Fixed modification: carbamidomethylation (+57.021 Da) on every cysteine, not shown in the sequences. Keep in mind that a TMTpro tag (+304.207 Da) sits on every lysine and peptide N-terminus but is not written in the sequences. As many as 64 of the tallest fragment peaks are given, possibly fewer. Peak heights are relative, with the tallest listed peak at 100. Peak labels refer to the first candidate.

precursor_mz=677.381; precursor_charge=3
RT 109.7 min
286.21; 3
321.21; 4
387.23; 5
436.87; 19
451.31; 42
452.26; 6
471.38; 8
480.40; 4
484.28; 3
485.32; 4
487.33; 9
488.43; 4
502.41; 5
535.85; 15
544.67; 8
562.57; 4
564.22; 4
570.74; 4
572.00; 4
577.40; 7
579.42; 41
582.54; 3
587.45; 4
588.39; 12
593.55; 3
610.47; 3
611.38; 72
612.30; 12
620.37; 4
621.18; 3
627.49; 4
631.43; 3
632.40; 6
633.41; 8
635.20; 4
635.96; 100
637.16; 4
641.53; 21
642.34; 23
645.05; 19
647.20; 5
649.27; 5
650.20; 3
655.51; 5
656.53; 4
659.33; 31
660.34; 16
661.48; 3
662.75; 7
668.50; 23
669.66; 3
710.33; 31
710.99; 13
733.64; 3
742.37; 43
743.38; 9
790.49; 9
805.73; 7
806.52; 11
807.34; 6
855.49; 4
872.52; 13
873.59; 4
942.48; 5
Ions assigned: {"436.87": "b6(2+)", "451.31": "y1", "452.26": "y1+i", "471.38": "b7-H2O(2+)", "535.85": "b8-H2O(2+)", "579.42": "b9-H2O(2+)", "588.39": "b9(2+)", "611.38": "y2", "612.30": "y2+i", "635.96": "b10-H2O(2+)", "642.34": "b4-H2O", "645.05": "b10(2+)", "710.33": "b11(2+)", "742.37": "y3", "743.38": "y3+i", "790.49": "b12(2+)", "855.49": "y4", "872.52": "b6", "873.59": "b6+i", "942.48": "y5"}
Peptide matches:
- AANVLVSESLMCK [0.99]
Mods: only the fixed ones
Monoisotopic mass: 2029.1197 Da
Intensity explained: 63%
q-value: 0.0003
Source protein: Tyrosine-protein kinase Lyn (LYN, P07948)
Taxon: Homo sapiens
Neutral mass: 2029.121 Da
Order not shown by the fragments: A1-V6, S7-E8

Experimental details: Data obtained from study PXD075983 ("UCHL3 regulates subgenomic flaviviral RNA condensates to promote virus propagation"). Sample source (organism): Homo sapiens. Experimental condition: strain: HEK293; material: streptavidin pulldown of cell lysate; extract: biotinylated proteins (BASU proximity labelling, streptavidin enrichment); mixed conditions: ZIKV sfRNA-BoxB or control RNA motif, Zika virus or mock infection. Digestion of the proteins employed trypsin. Spectra from Q Exactive HF, fragmentation method CID. Fragment masses are of low resolution, good to about 0.5 m/z.